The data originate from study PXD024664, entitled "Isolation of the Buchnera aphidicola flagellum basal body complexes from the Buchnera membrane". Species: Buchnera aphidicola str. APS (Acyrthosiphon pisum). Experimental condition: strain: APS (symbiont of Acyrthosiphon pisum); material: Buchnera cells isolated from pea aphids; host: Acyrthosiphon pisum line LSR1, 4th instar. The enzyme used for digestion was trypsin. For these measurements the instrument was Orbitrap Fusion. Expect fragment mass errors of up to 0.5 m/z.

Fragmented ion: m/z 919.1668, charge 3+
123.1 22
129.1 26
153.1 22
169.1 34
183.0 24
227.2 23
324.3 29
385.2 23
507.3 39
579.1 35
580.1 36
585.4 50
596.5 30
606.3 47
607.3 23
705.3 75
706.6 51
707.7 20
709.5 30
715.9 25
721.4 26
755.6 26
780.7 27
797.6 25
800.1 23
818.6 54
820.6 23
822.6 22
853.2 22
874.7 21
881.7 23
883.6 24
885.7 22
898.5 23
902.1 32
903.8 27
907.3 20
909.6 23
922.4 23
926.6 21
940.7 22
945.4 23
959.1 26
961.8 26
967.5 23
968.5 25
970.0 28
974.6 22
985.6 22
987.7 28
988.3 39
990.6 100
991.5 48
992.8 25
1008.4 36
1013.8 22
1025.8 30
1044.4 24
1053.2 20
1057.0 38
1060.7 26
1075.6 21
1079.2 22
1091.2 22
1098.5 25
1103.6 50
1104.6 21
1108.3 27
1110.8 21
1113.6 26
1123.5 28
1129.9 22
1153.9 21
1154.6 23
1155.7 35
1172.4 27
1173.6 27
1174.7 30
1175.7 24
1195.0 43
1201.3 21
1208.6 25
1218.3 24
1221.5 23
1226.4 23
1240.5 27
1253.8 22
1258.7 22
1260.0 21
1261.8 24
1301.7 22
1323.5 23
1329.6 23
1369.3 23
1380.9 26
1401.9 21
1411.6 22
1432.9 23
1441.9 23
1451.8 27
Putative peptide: SGKPLLIISEDLEGEALATLVVNSMR
Probability: 99%
Chemical formula: C120H207N31O40S | Monoisotopic mass: 2754.4837 Da | Error: -1.9 ppm | Measured neutral mass: 2754.479 Da
Fragment assignments:
* 507.3 = y4
* 606.3 = y5
* 705.3 = y6
* 818.6 = y7
* 990.6 = y9
* 1103.6 = y10
* 1174.7 = y11
* 967.5 = y18²⁺
* 596.5 = b6
* 709.5 = b7
* 822.6 = b8
* 909.6 = b9
* 883.6 = b17²⁺
* 1075.6 = b21²⁺
* 607.3 = y5+i
* 991.5 = y9+i
* 1104.6 = y10+i
* 1175.7 = y11+i